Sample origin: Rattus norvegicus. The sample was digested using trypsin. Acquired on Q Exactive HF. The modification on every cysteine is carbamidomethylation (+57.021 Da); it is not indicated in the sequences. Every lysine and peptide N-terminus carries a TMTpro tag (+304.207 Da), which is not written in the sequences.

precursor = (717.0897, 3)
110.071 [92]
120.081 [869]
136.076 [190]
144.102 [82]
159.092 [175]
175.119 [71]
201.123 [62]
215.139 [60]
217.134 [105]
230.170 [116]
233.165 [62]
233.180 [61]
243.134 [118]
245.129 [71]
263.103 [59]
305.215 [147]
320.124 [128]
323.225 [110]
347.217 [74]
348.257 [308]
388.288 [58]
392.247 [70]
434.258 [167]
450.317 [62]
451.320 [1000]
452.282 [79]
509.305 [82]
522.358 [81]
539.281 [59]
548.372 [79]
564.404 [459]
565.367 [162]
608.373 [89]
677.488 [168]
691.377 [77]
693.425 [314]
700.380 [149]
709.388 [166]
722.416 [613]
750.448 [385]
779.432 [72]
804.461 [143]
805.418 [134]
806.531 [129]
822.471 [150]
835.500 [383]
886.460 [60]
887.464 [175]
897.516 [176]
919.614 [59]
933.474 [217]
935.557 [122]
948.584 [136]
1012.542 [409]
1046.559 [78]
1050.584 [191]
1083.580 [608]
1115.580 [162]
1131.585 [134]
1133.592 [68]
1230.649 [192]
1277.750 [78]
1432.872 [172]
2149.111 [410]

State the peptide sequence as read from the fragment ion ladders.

The precursor sits at m/z 717.0897 with charge 3+, so the neutral mass is 2148.247 Da.

Start at 19.018 (water plus a proton) and follow the y series from the C-terminus:
y1 451.320: +432.302 = K(+304.21)
y2 564.404: +113.084 = L/I
y3 677.488: +113.084 = L/I
y4 806.531: +129.043 = E
y5 919.614: +113.083 = L/I
Last y ion to whole peptide (MH+): 1229.64 = residues left unassigned

With a proton (1.007) as the starting point, the b ladder from the N-terminus reads:
b1 452.282: +451.275 = F with the terminal +304.21
b2 565.367: +113.085 = L/I
b3 693.425: +128.058 = Q
b4 750.448: +57.023 = G
b5 897.516: +147.068 = F
b6 1012.542: +115.026 = D
b7 1083.580: +71.038 = A
b8 1230.649: +147.069 = F

FLQGFDAFLELLK is the matched peptide, and its calculated mass is 2148.248 Da. Caveat: nothing in these steps tells L from I.

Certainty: firm
Peak labels:
- Imm-F, 120.081
- int(LE-CO), 215.139
- int(LE), 243.134
- int(FD), 263.103
- tag ion, 305.215
- int(GFD), 320.124
- y(1), 451.320
- b(1), 452.282
- y(2), 564.404
- b(2), 565.367
- y(3), 677.488
- b(3), 693.425
- b(4), 750.448
- y(4), 806.531
- b(5), 897.516
- y(5), 919.614
- b(6), 1012.542
- b(7), 1083.580
- b(8), 1230.649